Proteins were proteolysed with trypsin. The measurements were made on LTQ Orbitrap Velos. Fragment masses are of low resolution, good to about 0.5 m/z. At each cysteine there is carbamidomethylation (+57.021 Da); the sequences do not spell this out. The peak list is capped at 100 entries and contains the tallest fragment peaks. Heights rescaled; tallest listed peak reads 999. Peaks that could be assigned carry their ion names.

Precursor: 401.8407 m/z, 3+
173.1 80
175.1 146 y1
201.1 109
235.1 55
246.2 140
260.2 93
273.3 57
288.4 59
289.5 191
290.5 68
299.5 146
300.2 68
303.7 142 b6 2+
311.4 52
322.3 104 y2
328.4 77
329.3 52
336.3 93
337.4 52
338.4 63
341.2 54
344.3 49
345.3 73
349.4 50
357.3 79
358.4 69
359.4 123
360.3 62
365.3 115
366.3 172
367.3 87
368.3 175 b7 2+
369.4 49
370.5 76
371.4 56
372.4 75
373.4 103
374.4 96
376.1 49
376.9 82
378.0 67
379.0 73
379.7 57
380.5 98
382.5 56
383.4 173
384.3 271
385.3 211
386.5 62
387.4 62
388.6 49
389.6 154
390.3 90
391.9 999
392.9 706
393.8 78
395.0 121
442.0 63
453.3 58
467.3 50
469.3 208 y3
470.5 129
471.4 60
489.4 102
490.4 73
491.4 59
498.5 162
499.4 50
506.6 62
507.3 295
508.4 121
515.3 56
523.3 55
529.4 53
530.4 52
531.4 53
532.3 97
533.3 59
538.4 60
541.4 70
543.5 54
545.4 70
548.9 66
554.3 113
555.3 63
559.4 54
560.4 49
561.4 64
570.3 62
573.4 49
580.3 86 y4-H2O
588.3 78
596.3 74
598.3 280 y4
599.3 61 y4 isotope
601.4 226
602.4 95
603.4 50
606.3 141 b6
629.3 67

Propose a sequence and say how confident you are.
STCTGVEM[+15.9949]FR (almost certain)

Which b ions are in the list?
b6 and b7.